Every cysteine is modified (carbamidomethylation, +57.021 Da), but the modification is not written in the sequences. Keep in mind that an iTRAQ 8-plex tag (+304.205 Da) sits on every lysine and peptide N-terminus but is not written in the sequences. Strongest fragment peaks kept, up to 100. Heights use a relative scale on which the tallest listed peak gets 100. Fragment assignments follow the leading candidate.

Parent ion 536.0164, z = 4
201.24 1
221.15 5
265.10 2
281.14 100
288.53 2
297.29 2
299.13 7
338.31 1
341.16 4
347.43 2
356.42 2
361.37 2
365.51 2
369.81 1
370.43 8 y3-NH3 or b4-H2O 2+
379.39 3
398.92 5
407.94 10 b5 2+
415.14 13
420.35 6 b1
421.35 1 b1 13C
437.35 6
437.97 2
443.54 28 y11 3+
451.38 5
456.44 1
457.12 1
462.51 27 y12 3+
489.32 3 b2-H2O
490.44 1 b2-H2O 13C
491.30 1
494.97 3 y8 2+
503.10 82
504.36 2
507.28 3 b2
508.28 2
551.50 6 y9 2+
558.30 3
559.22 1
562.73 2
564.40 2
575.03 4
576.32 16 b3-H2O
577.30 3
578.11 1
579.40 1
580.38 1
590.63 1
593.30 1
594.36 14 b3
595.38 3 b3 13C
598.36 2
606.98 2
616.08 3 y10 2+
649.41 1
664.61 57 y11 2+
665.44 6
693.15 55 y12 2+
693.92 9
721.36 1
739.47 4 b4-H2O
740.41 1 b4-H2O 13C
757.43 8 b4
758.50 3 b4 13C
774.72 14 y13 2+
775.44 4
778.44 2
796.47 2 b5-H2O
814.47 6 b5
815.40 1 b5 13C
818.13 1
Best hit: DSSYGPEIDSHDFVLR
Reliability: near certain
Lower-ranked matches: nothing close
Mods: only the fixed ones
Chemical formula: C87[13C]7H141N24[15N]O32
Precursor mass error: -0.7 ppm
Intensity explained: 48%
Backbone bonds with an ion: 8 of 15
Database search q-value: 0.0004
Measured neutral mass: 2140.036 Da
Order not fixed by the main ion series: D9-R16

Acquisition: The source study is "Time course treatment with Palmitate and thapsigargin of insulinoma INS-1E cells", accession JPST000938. The sample was obtained from Rattus rattus. Experimental condition: material: INS-1E insulinoma cells; strain: INS-1E. The digesting enzyme was trypsin. Which instrument and fragmentation? LTQ Orbitrap Velos and CID. MS2 resolution: low (0.5 m/z tolerance).